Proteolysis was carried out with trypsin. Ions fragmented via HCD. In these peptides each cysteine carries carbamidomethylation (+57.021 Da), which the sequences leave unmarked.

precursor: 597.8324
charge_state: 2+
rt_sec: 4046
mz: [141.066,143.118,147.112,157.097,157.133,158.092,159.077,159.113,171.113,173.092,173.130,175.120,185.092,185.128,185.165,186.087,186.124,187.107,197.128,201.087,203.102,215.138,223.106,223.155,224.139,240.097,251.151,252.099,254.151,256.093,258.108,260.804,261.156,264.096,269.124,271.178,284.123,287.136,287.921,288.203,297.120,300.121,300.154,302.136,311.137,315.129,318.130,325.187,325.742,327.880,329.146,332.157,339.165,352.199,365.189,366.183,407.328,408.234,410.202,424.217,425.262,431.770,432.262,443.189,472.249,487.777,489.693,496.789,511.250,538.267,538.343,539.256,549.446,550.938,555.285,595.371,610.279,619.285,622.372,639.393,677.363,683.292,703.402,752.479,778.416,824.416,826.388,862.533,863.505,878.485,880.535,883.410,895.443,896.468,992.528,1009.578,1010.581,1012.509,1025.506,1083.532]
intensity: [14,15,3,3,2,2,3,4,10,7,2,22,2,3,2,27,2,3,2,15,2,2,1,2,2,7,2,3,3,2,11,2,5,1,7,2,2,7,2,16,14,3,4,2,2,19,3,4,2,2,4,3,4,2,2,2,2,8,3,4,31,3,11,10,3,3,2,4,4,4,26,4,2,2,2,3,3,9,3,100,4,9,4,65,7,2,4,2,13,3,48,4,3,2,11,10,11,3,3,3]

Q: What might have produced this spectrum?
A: GGAEQITIHLR
Confidence: very high, 99%

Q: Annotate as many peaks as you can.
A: 158.09 (a3); 173.09 (int(AE-28)); 175.12 (y1); 186.09 (b3); 197.13 (int(IT-18)); 201.09 (int(AE)); 215.14 (int(IT)); 223.16 (int(IH-28)); 240.10 (int(EQ-18)); 251.15 (int(IH)); 258.11 (int(EQ)); 271.18 (y2-17); 287.14 (a4); 288.20 (y2); 297.12 (b4-18); 311.14 (int(AEQ-18)); 315.13 (b4); 329.15 (int(AEQ)); 352.20 (int(TIH)); 408.23 (y3-17); 425.26 (y3); 431.77 (y7-18^2); 432.26 (y7-17^2); 443.19 (b5); 538.27 (b6-18); 538.34 (y4); 622.37 (y5-17); 639.39 (y5); 752.48 (y6); 862.53 (y7-18); 863.51 (y7-17); 880.54 (y7); 1009.58 (y8); 1010.58 (y8 iso1)

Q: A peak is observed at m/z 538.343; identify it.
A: For m/z 538.343, the assignment is y4: the last 4 residues (IHLR), charge 1+.

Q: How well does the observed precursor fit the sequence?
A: theoretical_mz=597.8331; error=-1.2 ppm.

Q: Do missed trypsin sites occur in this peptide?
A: None present.